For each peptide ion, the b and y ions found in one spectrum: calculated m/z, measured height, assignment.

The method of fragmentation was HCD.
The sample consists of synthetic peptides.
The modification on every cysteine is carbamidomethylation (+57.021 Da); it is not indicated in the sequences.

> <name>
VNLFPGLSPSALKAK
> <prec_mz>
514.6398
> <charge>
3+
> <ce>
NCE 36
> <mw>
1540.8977
m/z  int  label
147.113  9.0  y1
214.119  100.0  b2
218.150  16.0  y2
327.203  50.0  b3
346.245  18.0  y3
357.729  29.0  y7²⁺
401.245  5.0  y8²⁺
459.329  10.0  y4
474.271  9.0  b4
486.298  1.0  y10²⁺
530.366  16.0  y5
534.824  47.0  y11²⁺
608.358  10.0  y12²⁺
617.398  28.0  y6
628.345  7.0  b6
714.451  79.0  y7
741.429  1.0  b7
801.483  41.0  y8
914.567  10.0  y9
971.588  33.0  y10
1068.641  28.0  y11
//

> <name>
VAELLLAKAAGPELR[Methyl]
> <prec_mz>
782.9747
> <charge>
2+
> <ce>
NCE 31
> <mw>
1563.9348
m/z  int  label
171.113  13.0  b2
189.135  11.0  y1
300.155  39.0  b3
302.219  30.0  y2
413.239  42.0  b4
428.256  5.0  y8²⁺
455.292  1.0  b9²⁺
463.775  3.0  y9²⁺
520.317  10.0  y10²⁺
526.324  42.0  b5
528.314  10.0  y4
576.859  13.0  y11²⁺
585.336  36.0  y5
633.401  15.0  y12²⁺
639.408  17.0  b6
656.373  46.0  y6
697.922  11.0  y13²⁺
710.445  13.0  b7
727.410  88.0  y7
733.440  11.0  y14²⁺
855.505  79.0  y8
909.577  16.0  b9
926.542  100.0  y9
980.614  13.0  b10
1037.635  3.0  b11
1039.626  70.0  y10
1152.710  28.0  y11
1263.731  4.0  b13
1265.794  4.0  y12
1376.815  1.0  b14
1394.837  1.0  y13
//

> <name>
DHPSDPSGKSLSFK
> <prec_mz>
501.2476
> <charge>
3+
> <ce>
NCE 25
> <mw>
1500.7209
m/z  int  label
147.113  3.0  y1
253.093  36.0  b2
427.243  2.0  y8²⁺
437.178  2.0  b4
475.769  100.0  y9²⁺
533.282  2.0  y10²⁺
552.205  36.0  b5
576.798  2.0  y11²⁺
581.329  3.0  y5
625.325  54.0  y12²⁺
766.446  3.0  y7
853.478  2.0  y8
950.531  3.0  y9
//

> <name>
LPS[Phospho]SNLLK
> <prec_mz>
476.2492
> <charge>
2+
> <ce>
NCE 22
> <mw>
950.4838
m/z  int  label
147.113  7.0  y1
211.144  4.0  b2
260.197  2.0  y2
378.142  1.0  b3
419.707  100.0  y7²⁺
574.356  2.0  y5
579.217  2.0  b5
692.302  4.0  b6
805.386  4.0  b7
838.407  9.0  y7
//

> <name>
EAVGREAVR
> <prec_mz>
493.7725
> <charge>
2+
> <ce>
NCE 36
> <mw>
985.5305
m/z  int  label
175.119  100.0  y1
201.087  32.0  b2
300.155  4.0  b3
344.198  8.0  y6²⁺
345.224  18.0  y3
393.733  7.0  y7²⁺
429.251  59.0  y8²⁺
474.267  23.0  y4
513.278  10.0  b5
642.321  9.0  b6
713.358  16.0  b7
812.426  37.0  b8
//